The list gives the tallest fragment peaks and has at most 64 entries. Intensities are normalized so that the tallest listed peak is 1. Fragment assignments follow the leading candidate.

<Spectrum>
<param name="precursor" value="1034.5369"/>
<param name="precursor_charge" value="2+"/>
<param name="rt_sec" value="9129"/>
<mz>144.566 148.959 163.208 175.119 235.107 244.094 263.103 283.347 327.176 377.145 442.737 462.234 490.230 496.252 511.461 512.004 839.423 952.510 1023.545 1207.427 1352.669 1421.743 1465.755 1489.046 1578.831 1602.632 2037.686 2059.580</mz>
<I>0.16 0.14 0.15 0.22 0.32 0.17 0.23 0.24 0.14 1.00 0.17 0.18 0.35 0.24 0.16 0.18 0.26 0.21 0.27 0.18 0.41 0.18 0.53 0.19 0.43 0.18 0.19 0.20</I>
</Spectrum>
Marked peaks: 175.12 -> y1+, 496.25 -> y4+, 839.42 -> y7+, 952.51 -> y8+, 1023.55 -> y9+, 1352.67 -> y12+, 1465.76 -> y13+, 1578.83 -> y14+, 263.10 -> b2+, 377.15 -> b3+, 490.23 -> b4+, 235.11 -> a2+, 462.23 -> a4+
Likeliest peptide: DFNIILDDVAITELSFSR (almost certain, 99%)
PTMs: none | Chemical formula: C93H146N22O31 | Theoretical neutral mass: 2067.0524 Da | Error: +3.3 ppm | Share of listed intensity explained: 64% | Observed mass: 2067.059 Da | Order not shown by the fragments: D1-F2, D7-V9, T12-L14, S15-S17

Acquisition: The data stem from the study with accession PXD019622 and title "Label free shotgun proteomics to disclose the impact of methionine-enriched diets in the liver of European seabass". The sample material stems from Dicentrarchus labrax. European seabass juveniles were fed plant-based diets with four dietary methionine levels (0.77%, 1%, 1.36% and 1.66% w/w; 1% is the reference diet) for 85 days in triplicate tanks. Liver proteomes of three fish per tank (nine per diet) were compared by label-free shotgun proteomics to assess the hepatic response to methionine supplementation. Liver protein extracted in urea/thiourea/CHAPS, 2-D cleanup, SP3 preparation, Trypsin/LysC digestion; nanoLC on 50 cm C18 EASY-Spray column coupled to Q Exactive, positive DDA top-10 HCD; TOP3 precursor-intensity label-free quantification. Recorded for this sample: material: liver; time: 85 days of feeding. Digestion was done with trypsin. MS used: Q Exactive.